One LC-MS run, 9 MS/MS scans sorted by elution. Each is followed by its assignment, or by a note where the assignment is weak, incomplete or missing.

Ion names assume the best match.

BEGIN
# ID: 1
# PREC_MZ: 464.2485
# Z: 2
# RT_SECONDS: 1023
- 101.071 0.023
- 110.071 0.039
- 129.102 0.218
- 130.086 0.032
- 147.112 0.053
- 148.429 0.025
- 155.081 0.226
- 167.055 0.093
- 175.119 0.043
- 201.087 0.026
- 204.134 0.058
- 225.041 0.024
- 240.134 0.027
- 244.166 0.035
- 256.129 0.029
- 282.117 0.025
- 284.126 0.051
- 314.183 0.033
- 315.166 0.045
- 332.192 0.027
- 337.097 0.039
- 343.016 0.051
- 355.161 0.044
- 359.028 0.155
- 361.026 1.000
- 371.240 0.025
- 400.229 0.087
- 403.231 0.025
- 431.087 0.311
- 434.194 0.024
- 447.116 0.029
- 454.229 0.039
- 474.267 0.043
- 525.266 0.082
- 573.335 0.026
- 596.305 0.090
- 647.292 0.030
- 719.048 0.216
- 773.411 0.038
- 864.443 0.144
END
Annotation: none made
Sequences that fit: none found

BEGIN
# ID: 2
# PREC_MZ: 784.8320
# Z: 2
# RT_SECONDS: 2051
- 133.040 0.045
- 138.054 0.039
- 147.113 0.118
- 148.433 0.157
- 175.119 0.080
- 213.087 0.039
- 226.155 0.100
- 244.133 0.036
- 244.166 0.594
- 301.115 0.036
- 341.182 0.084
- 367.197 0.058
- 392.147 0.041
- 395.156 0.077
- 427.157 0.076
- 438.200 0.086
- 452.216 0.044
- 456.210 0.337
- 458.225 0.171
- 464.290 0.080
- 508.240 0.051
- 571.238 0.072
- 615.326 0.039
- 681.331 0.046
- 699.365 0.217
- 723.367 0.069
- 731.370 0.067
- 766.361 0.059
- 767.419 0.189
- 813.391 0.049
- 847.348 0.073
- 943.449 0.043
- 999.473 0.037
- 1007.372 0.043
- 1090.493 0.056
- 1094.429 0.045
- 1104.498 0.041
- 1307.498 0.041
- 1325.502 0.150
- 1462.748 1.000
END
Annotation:
y1+: 147.11
y2-H2O+: 226.16
y2+: 244.17
b4-H2O+: 301.12
y3-H2O+: 341.18
internal FED: 392.15
internal DPDK: 456.21
y6+: 699.37
y8+: 943.45
y9+: 1090.49
b12-H2O+: 1307.50
b12+: 1325.50
Sequences that fit:
* GSSSC(+57.02)FEDPDKDPK: 90%
Formula: C64H97N17O27S
Calculated monoisotopic mass: 1567.6461 Da
Backbone bonds with an ion: 5 of 13
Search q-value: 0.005

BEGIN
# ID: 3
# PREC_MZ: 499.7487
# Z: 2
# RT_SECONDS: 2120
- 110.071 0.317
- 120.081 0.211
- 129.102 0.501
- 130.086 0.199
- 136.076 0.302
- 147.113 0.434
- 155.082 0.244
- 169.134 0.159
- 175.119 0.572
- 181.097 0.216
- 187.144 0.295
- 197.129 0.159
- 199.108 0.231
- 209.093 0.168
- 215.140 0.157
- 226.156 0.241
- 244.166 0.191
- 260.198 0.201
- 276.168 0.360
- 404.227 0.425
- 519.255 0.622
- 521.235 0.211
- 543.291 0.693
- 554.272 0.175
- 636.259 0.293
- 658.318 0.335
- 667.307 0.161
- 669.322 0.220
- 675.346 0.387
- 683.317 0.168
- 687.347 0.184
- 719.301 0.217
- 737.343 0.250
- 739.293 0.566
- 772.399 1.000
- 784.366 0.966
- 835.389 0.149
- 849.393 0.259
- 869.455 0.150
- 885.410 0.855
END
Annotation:
y1+: 175.12
y5+: 543.29
y6+: 658.32
Sequences that fit:
* SGPVDPEAAR: 75%

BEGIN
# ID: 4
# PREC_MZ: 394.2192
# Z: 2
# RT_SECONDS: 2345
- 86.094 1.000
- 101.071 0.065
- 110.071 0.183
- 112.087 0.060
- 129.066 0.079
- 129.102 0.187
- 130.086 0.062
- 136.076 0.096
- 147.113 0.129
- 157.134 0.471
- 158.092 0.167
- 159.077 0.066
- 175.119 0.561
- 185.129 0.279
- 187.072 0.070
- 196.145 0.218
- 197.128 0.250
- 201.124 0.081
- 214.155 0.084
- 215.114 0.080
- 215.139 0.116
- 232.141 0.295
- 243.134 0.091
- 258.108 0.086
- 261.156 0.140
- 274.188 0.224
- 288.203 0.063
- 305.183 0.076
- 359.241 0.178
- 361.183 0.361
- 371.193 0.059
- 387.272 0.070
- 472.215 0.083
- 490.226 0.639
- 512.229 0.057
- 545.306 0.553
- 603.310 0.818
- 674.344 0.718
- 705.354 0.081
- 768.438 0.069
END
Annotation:
immonium R-NH3: 112.09
a2+: 157.13
y1-NH3+: 158.09
internal EG-CO: 159.08
y1+: 175.12
b2+: 185.13
internal EG: 187.07
y2-NH3+: 215.11
internal IE-CO: 215.14
y2+: 232.14
internal IE: 243.13
y3+: 361.18
y4-H2O+: 472.22
y4+: 490.23
y5+: 603.31
y6+: 674.34
Sequences that fit:
* LAIEEGR: 95%
Formula: C33H58N10O12
Calculated monoisotopic mass: 786.4236 Da
Backbone bonds with an ion: 6 of 6
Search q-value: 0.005

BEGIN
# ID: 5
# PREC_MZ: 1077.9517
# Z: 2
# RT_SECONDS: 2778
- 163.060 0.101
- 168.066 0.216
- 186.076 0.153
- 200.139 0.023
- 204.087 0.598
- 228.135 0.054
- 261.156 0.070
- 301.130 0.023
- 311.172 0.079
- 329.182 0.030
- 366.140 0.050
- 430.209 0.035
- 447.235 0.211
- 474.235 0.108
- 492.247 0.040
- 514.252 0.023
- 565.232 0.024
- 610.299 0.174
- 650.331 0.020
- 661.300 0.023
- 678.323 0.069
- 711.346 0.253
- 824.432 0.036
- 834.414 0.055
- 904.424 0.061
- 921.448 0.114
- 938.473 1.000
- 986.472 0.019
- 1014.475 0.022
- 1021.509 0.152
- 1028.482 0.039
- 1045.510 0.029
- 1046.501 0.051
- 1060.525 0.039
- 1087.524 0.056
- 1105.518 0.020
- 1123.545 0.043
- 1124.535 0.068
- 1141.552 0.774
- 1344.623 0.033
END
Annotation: none made
Sequences that fit: unknown

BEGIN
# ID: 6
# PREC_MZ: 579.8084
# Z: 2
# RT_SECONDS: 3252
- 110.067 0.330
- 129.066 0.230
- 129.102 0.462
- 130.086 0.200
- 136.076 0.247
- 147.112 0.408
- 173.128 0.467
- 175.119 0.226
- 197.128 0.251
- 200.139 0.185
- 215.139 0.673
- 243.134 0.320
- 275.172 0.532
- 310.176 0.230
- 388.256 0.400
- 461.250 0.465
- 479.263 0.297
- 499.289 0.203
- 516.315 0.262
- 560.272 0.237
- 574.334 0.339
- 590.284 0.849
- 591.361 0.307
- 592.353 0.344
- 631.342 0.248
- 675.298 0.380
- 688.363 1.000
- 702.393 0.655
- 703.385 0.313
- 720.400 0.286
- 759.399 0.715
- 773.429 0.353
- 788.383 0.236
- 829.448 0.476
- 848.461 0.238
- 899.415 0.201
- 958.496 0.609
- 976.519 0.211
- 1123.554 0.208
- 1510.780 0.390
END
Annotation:
a2+: 173.13
y1+: 175.12
y7+: 829.45
y8+: 958.50
Sequences that fit:
* SIENQDAILR: 70%
* QVVEIPGDSSK: 10%
The evidence is split between these peptides.

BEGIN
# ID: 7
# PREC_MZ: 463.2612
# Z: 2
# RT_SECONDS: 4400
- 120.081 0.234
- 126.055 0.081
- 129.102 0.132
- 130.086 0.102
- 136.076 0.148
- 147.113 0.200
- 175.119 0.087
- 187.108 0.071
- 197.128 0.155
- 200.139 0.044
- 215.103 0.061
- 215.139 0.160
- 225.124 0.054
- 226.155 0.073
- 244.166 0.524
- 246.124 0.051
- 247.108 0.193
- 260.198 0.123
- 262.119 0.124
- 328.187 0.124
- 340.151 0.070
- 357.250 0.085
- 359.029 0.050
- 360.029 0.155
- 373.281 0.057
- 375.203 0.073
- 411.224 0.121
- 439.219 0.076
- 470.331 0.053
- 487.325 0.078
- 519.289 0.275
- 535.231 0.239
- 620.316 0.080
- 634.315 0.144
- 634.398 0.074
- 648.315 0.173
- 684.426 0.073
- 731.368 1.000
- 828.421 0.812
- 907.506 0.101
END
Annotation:
immonium F: 120.08
y1-H2O+: 129.10
y1-NH3+: 130.09
immonium Y: 136.08
y1+: 147.11
y4++: 244.17
y2+: 260.20
y3+: 373.28
internal FNL: 375.20
y4+: 487.33
b4-H2O+: 535.23
y5+: 634.40
b5-H2O+: 648.32
Sequences that fit:
* QYFNLLK: 90%
Formula: C45H68N10O11
Calculated monoisotopic mass: 924.5069 Da
Backbone bonds with an ion: 5 of 6
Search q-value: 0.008

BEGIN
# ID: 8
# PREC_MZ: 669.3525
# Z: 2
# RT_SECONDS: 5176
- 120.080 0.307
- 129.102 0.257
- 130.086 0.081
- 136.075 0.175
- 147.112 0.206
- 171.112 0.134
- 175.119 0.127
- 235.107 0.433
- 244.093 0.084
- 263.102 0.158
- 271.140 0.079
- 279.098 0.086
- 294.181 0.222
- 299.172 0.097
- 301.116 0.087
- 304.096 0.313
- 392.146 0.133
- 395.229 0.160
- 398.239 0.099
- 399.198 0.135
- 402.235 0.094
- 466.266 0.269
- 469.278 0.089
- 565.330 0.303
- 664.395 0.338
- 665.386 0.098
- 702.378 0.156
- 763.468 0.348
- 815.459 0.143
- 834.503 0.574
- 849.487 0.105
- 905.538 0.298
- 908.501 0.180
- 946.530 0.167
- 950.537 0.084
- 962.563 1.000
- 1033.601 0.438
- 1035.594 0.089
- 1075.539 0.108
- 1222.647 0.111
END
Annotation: none made
Sequences that fit: not identified
A peptide near this m/z would explain some peaks: GDMAGAAVVVATFK, 2+, precursor 668.85. Ions: y1+ 147.11, y2+ 294.18, b3+ 304.10, y3+ 395.23, y4+ 466.27, y7+ 763.47, y8+ 834.50, y10+ 962.56, y11+ 1033.60

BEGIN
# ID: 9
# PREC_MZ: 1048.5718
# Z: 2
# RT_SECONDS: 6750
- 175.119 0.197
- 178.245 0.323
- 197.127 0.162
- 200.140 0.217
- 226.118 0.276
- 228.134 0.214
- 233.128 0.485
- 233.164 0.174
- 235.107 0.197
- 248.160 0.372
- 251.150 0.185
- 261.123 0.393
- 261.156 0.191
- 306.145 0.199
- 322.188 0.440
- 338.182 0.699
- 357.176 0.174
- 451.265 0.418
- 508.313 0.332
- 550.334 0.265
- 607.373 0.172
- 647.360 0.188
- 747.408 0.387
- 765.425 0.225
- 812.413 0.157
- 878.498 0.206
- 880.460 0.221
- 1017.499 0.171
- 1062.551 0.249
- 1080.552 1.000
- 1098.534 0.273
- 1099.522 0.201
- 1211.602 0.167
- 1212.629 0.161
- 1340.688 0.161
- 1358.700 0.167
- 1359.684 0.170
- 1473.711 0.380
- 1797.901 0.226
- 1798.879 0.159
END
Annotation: none made
Sequences that fit: no peptide assigned

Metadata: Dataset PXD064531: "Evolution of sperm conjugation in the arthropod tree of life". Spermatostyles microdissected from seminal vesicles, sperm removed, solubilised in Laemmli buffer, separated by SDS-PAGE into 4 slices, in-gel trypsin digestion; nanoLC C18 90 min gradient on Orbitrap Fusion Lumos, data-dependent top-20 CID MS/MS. The proteins had been digested by trypsin. Acquired on Orbitrap Fusion Lumos.